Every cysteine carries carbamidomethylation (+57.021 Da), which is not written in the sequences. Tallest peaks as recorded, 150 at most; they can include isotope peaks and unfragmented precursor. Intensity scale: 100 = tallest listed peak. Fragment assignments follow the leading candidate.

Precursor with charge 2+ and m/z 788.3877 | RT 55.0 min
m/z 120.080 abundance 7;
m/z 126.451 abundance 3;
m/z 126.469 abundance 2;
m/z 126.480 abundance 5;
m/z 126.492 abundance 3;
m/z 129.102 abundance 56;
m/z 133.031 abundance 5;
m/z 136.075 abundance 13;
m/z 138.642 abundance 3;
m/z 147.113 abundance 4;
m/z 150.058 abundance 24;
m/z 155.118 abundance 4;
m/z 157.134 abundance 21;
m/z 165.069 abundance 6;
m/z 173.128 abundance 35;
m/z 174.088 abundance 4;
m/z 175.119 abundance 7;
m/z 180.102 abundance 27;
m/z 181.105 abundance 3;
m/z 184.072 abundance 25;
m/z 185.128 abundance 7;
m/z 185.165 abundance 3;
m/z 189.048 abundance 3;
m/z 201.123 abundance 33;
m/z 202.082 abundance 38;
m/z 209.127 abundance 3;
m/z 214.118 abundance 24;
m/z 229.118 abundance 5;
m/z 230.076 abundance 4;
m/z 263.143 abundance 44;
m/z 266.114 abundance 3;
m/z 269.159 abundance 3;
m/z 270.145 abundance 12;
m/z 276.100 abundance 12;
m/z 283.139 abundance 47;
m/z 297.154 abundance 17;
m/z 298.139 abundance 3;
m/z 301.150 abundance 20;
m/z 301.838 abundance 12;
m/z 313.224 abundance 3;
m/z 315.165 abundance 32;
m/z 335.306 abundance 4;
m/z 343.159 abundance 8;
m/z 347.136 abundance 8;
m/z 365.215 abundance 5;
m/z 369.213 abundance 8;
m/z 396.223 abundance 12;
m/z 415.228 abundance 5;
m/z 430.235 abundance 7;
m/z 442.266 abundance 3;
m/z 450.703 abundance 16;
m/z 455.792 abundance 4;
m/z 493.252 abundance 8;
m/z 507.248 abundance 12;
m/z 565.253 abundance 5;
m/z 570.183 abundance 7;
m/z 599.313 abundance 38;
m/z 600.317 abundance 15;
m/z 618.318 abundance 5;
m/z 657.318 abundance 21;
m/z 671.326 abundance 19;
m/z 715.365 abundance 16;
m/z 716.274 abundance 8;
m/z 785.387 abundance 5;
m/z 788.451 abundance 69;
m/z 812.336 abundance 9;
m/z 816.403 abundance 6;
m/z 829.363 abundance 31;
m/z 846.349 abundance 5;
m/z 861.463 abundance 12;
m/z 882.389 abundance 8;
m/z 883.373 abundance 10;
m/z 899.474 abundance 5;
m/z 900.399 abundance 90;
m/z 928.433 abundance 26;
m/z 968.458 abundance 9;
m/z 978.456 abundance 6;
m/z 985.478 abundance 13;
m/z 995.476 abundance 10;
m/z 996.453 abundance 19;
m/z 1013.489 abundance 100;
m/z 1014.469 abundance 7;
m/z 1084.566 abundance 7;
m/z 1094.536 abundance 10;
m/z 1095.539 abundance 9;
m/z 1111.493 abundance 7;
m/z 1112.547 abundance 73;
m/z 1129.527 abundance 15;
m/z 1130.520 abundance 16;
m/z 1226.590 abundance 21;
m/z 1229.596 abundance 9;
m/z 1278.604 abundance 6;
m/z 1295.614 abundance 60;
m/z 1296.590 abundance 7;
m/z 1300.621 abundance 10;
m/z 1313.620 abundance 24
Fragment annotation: 150.058 (y1 +M) | 263.143 (y2 +I) | 185.128 (b2 +AL) | 313.224 (b3 +K) | 442.266 (b4 +E) | 671.326 (b6 +ND) | 785.387 (b7 +N) | 900.399 (b8 +D) | 450.703 (b8²⁺) | 1013.489 (b9 +I) | 507.248 (b9²⁺) | 1112.547 (b10 +V) | 1226.590 (b11 +N) | 1313.620 (b12 +S) | 657.318 (b12²⁺) | 882.389 (b8-H2O) | 883.373 (b8-NH3) | 995.476 (b9-H2O) | 996.453 (b9-NH3) | 1094.536 (b10-H2O) | 1295.614 (b12-H2O) | 1296.590 (b12-NH3) | 157.134 (a2) | 1084.566 (a10) | 173.128 (int. SI-CO) | 174.088 (int. NS-CO) | 184.072 (int. NS-H2O) | 201.123 (int. SI) | 202.082 (int. NS) | 214.118 (int. VN) | 229.118 (int. DI) | 230.076 (int. ND) | 283.139 (int. VNS-H2O) | 297.154 (int. NSI-H2O) | 301.150 (int. VNS) | 315.165 (int. NSI) | 343.159 (int. NDI) | 1095.539 (b10-H2O iso1)
Likeliest peptide: ALKENDNDIVNSIM 0.99
Modified residues: none
Chemical formula: C65H110N18O25S
Calculated monoisotopic mass: 1574.7610 Da
Error: -0.1 ppm
Bond coverage: 11 of 13
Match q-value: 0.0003
Source protein: Nascent polypeptide-associated complex subunit alpha (SMACR_01320, A0A8S8ZSP6)
Residues: 183-196
Measured neutral mass: 1574.761 Da

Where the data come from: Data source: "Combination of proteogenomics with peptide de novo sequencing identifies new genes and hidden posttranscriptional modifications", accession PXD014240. Biological source: Sordaria macrospora. Experimental condition: strain: R19027 (wild type); genotype: wild type; genome: PRJNA391581; material: mycelium; time: 7 days; medium: BMM liquid medium; method: trypsin digestion, pH 8. enzyme=trypsin.